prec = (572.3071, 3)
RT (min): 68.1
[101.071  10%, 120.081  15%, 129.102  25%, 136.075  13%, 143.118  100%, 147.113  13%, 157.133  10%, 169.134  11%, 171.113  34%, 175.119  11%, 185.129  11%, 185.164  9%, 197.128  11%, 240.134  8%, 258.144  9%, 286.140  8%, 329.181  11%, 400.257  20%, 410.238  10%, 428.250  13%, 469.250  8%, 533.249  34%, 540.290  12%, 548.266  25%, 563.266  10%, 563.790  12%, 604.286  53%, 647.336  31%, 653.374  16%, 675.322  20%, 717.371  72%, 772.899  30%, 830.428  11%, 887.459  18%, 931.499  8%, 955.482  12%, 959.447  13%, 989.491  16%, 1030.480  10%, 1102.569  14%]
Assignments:
- y1 +K, 147.113
- y5, 548.266
- y6 +V, 647.336
- y9 +DNI, 989.491
- y10 +I, 1102.569
- y14^2, 772.899
- b2 +AV, 171.113
- b3 +D, 286.140
- b9, 955.482
- y1-18, 129.102
- y3-18, 329.181
- a2, 143.118
- a3, 258.144
- Q immonium, 101.071
Candidate sequences: {"AVDAQKIDNIVSNAEK": 0.99}
Elemental formula: C72H123N21O27
Error: +5.7 ppm
Intensity explained: 43%
Backbone bonds with an ion: 8 of 15
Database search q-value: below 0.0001
Neutral mass: 1713.899 Da
Likely also present: VGTGIIAGGPM(ox)R [z=2] - y1 175.119, b5 428.250, y5 533.249, y6 604.286, y7 717.371

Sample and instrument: The proteins underwent trypsin digestion. The instrument in this experiment was Orbitrap Exploris 480; ions were fragmented by HCD.